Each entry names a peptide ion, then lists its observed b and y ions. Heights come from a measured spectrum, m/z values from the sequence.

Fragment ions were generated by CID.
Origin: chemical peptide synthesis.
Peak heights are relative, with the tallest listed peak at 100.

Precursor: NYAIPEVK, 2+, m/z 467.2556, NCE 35
246.181 -> I=7 (y2)
278.114 -> I=38 (b2)
349.151 -> I=29 (b3)
410.234 -> I=4 (y7²⁺)
472.277 -> I=12 (y4)
585.361 -> I=23 (y5)
656.398 -> I=100 (y6)
688.330 -> I=2 (b6)

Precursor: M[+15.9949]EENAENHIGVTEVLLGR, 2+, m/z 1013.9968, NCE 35
345.224 -> I=6 (y3)
406.128 -> I=3 (b3)
458.309 -> I=11 (y4)
557.377 -> I=9 (y5)
591.208 -> I=6 (b5)
686.420 -> I=9 (y6)
787.467 -> I=34 (y7)
811.436 -> I=20 (y15²⁺)
875.958 -> I=20 (y16²⁺)
886.536 -> I=9 (y8)
943.557 -> I=100 (y9)
971.352 -> I=20 (b8)
1056.641 -> I=40 (y10)
1084.436 -> I=31 (b9)
1141.458 -> I=3 (b10)
1193.700 -> I=26 (y11)
1240.526 -> I=11 (b11)
1307.743 -> I=26 (y12)
1436.786 -> I=11 (y13)
1470.617 -> I=6 (b13)
1507.823 -> I=6 (y14)
1569.685 -> I=6 (b14)
1682.769 -> I=6 (b15)
1795.853 -> I=6 (b16)

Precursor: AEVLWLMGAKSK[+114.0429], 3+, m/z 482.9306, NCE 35
174.598 -> I=1 (y2²⁺)
201.087 -> I=30 (b2)
238.645 -> I=2 (y3²⁺)
261.156 -> I=3 (y1)
274.164 -> I=3 (y4²⁺)
300.155 -> I=21 (b3)
302.674 -> I=12 (y5²⁺)
348.188 -> I=7 (y2)
368.195 -> I=19 (y6²⁺)
413.239 -> I=15 (b4)
424.737 -> I=9 (y7²⁺)
476.283 -> I=4 (y3)
517.776 -> I=58 (y8²⁺)
547.320 -> I=7 (y4)
550.302 -> I=1 (b10²⁺)
574.318 -> I=43 (y9²⁺)
593.818 -> I=2 (b11²⁺)
599.319 -> I=9 (b5)
604.341 -> I=39 (y5)
623.852 -> I=100 (y10²⁺)
688.374 -> I=6 (y11²⁺)
712.403 -> I=23 (b6)
735.382 -> I=14 (y6)
843.443 -> I=3 (b7)
848.466 -> I=3 (y7)
900.465 -> I=1 (b8)

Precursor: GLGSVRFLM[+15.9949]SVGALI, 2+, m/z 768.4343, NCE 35
245.186 -> I=3 (y2)
373.245 -> I=4 (y4)
415.748 -> I=3 (b8²⁺)
472.313 -> I=2 (y5)
532.781 -> I=1 (b10²⁺)
559.345 -> I=5 (y6)
561.821 -> I=2 (y10²⁺)
570.336 -> I=4 (b6)
582.316 -> I=8 (b11²⁺)
611.355 -> I=17 (y11²⁺)
646.345 -> I=100 (b13²⁺)
654.871 -> I=5 (y12²⁺)
683.382 -> I=2 (y13²⁺)
702.887 -> I=88 (b14²⁺)
706.380 -> I=5 (y7)
717.404 -> I=1 (b7)
739.924 -> I=5 (y14²⁺)
830.488 -> I=5 (b8)
966.533 -> I=1 (y9)
977.524 -> I=11 (b9)
1064.556 -> I=5 (b10)
1122.634 -> I=2 (y10)
1163.624 -> I=35 (b11)
1220.646 -> I=5 (b12)
1221.702 -> I=3 (y11)
1291.683 -> I=13 (b13)

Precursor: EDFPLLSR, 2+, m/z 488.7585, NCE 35
175.119 -> I=5 (y1)
245.077 -> I=9 (b2)
262.151 -> I=100 (y2)
293.190 -> I=58 (y5²⁺)
366.724 -> I=13 (y6²⁺)
375.235 -> I=36 (y3)
392.145 -> I=12 (b3)
585.372 -> I=73 (y5)
715.366 -> I=2 (b6)
732.440 -> I=10 (y6)

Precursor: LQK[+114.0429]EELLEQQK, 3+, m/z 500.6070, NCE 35
147.113 -> I=1 (y1)
242.150 -> I=15 (b2)
242.648 -> I=6 (b3²⁺)
266.640 -> I=2 (y4²⁺)
275.171 -> I=3 (y2)
307.169 -> I=3 (b4²⁺)
323.182 -> I=24 (y5²⁺)
371.690 -> I=13 (b5²⁺)
379.724 -> I=16 (y6²⁺)
403.230 -> I=15 (y3)
428.232 -> I=59 (b6²⁺)
444.245 -> I=4 (y7²⁺)
484.288 -> I=60 (b3)
508.767 -> I=2 (y8²⁺)
532.273 -> I=100 (y4)
549.295 -> I=15 (b8²⁺)
613.330 -> I=13 (b4)
629.836 -> I=46 (y9²⁺)
645.357 -> I=68 (y5)
677.354 -> I=20 (b10²⁺)
693.865 -> I=10 (y10²⁺)
742.373 -> I=15 (b5)
758.441 -> I=9 (y6)
855.457 -> I=24 (b6)
887.483 -> I=1 (y7)
968.541 -> I=3 (b7)

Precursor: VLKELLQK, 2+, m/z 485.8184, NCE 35
147.113 -> I=10 (y1)
213.160 -> I=17 (b2)
275.171 -> I=6 (y2)
315.695 -> I=1 (y5²⁺)
341.255 -> I=5 (b3)
348.736 -> I=2 (b6²⁺)
379.742 -> I=99 (y6²⁺)
388.255 -> I=12 (y3)
412.766 -> I=5 (b7²⁺)
436.284 -> I=67 (y7²⁺)
470.297 -> I=28 (b4)
501.340 -> I=18 (y4)
583.381 -> I=10 (b5)
630.382 -> I=49 (y5)
696.465 -> I=12 (b6)
758.477 -> I=100 (y6)
824.524 -> I=22 (b7)
871.561 -> I=7 (y7)